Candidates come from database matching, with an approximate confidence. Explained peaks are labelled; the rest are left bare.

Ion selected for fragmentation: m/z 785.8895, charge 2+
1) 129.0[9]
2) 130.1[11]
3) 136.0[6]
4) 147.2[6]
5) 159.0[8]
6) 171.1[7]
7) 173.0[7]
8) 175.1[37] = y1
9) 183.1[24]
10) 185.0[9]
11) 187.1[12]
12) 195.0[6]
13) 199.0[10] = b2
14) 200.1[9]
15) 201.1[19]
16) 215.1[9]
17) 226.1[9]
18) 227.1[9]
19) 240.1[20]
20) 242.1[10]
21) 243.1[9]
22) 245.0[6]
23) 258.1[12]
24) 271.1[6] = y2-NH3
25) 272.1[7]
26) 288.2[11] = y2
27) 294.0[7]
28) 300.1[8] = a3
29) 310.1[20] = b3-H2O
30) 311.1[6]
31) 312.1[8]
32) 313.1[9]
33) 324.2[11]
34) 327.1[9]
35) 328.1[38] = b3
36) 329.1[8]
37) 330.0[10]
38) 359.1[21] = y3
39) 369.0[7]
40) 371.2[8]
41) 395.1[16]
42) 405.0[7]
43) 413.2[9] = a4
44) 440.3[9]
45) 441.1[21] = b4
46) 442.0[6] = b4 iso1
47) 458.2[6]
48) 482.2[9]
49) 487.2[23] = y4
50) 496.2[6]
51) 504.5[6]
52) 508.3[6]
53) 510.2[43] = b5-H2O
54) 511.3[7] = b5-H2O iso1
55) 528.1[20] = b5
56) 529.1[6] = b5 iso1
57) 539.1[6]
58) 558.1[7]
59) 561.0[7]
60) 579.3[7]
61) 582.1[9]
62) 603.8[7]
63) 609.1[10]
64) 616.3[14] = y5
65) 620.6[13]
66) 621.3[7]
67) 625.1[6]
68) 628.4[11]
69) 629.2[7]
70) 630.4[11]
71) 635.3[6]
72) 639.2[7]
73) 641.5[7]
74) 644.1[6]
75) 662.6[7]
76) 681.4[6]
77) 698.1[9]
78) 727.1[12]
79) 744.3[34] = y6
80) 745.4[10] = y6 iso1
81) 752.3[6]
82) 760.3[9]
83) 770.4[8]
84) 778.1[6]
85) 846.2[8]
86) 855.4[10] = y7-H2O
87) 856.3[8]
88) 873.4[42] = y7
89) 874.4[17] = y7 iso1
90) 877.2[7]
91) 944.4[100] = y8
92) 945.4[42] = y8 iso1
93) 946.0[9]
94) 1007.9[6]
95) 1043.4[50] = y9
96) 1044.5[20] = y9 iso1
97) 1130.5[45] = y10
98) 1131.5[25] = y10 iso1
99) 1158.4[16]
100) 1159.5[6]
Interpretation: (-17.03)-QSELSVAEQEQALR
Confidence: confident
Theoretical neutral mass: 1569.7635 Da
Mass error: +0.6 ppm
Bonds covered: 12 of 13
Source protein: Coiled-coil domain-containing protein 22 (Ccdc22, P86182)
Protein's organism: Rattus norvegicus
Order taken from the database: Q1-S2

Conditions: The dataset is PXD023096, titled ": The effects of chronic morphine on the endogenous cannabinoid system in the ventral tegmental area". Sample origin: Rattus norvegicus. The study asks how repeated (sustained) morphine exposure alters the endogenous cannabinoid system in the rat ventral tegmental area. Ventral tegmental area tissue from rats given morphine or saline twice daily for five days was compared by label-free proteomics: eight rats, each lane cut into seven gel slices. The sample: strain: Sprague Dawley; material: ventral tegmental area tissue; extract: RIPA lysate, SDS-PAGE in-gel trypsin digest. Spectrometer: Orbitrap Fusion Lumos. Fragments were measured at unit resolution, so match them within 0.5 m/z.